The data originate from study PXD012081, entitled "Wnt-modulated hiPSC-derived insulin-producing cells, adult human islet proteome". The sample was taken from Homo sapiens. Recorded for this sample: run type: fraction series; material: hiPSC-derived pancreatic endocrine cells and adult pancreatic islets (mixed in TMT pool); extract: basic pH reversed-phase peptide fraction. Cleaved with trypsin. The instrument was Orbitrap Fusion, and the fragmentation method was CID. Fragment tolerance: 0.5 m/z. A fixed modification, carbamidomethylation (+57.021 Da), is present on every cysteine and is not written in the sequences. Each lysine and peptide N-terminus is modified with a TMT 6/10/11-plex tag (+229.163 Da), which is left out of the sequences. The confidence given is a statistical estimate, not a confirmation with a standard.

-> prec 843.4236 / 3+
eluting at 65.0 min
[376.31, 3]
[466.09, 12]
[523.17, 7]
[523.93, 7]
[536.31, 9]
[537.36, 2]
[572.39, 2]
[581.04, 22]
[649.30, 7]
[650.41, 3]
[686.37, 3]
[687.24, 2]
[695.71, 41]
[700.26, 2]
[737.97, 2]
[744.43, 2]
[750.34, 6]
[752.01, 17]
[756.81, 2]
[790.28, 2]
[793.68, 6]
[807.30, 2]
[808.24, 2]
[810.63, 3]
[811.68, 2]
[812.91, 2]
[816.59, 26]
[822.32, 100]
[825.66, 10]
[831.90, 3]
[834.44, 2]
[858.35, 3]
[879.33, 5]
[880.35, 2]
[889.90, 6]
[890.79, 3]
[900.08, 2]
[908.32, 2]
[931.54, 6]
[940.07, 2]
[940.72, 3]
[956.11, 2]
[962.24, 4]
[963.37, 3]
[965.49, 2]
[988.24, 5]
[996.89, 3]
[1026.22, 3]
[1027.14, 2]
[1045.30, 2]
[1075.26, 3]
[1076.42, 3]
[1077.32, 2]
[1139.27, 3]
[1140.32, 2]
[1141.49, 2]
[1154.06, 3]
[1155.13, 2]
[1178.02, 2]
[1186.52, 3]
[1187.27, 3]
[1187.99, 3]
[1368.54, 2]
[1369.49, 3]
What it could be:
1. NKNDDDNDIM[Oxidation]ETLCK, almost certain
Modifications: oxidation on M10 | Precursor mass error: -0.5 ppm | Matched intensity: 44% | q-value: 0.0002 | Species: Homo sapiens
Identified fragments:
- y1, 376.31
- b4²⁺, 466.09
- y2, 536.31
- y2 isotope, 537.36
- b6²⁺, 581.04
- y3, 649.30
- y3 isotope, 650.41
- b8²⁺, 695.71
- y4, 750.34
- b9²⁺, 752.01
- b10-H2O²⁺, 816.59
- b10²⁺, 825.66
- y5, 879.33
- y5 isotope, 880.35
- b11²⁺, 889.90
- b13²⁺, 996.89
- y9, 1368.54
- y9 isotope, 1369.49